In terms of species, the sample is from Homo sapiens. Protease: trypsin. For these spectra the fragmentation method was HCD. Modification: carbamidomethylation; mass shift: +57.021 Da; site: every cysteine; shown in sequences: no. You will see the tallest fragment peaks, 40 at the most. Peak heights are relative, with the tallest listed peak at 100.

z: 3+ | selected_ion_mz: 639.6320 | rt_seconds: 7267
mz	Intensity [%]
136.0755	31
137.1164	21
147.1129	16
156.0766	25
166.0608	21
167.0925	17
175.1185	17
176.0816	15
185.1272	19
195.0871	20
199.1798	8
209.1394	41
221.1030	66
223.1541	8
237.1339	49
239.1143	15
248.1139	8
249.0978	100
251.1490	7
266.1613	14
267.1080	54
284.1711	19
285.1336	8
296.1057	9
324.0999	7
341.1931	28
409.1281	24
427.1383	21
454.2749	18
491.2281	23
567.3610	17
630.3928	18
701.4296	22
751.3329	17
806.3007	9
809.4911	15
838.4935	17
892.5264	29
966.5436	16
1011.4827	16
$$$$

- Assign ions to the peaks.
  y1 (147.1129) | y2 (284.1711) | y3 (341.1931) | y4 (454.2749) | y5 (567.3610) | y7 (809.4911) | b2 (267.1080) | b3 (427.1383) | y2-H2O (266.1613) | y8-CH4SO (892.5264) | b2-H2O (249.0978) | b3-H2O (409.1281) | a2 (239.1143) | internal GH-CO (167.0925) | internal GH (195.0871) | internal FH (285.1336) | internal CY-CO (296.1057) | internal CY (324.0999) | Imm-Y (136.0755)

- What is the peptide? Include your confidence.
  EHCYSFHM(ox)ELLLGHK
Estimated probability: 0.99
Other contenders: none close